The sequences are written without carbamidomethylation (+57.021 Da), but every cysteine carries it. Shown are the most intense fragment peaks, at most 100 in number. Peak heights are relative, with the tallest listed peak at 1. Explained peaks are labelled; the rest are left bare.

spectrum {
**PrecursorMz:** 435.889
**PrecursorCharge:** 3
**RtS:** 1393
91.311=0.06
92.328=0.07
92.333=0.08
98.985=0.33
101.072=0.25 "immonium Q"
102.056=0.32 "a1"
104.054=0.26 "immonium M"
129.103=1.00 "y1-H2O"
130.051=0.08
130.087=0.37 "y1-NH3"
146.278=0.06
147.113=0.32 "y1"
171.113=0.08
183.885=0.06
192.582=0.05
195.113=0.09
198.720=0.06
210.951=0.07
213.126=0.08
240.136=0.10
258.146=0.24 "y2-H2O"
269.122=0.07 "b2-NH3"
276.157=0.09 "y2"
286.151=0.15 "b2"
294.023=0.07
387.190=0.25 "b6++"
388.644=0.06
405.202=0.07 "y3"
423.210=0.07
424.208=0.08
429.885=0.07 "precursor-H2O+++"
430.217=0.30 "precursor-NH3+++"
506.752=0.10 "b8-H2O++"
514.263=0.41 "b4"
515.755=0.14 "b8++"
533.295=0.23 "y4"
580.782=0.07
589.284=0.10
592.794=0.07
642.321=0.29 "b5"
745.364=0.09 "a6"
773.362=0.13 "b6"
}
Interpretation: ERVEQMKEEK, 0.99
Protein match: Inner centromere protein (Incenp, Q9WU62) | Taxon: Mus musculus | Observed mass: 1304.645 Da | Residues the ladder does not order: E1-R2, V3-E4

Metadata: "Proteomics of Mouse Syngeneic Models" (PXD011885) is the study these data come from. Sample from Mus musculus. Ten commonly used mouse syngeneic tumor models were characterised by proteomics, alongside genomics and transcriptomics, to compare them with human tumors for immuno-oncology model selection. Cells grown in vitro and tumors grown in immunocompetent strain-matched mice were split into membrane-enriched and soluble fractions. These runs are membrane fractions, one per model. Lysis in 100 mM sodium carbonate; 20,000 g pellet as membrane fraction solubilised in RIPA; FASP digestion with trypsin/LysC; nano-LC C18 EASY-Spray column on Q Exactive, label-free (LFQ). Sample conditions: strain: EL4; tumor type: T cell lymphoma; extract: membrane-enriched fraction. Enzyme used for proteolysis: trypsin. The mass spectrometer used was Q Exactive, with HCD as the fragmentation method.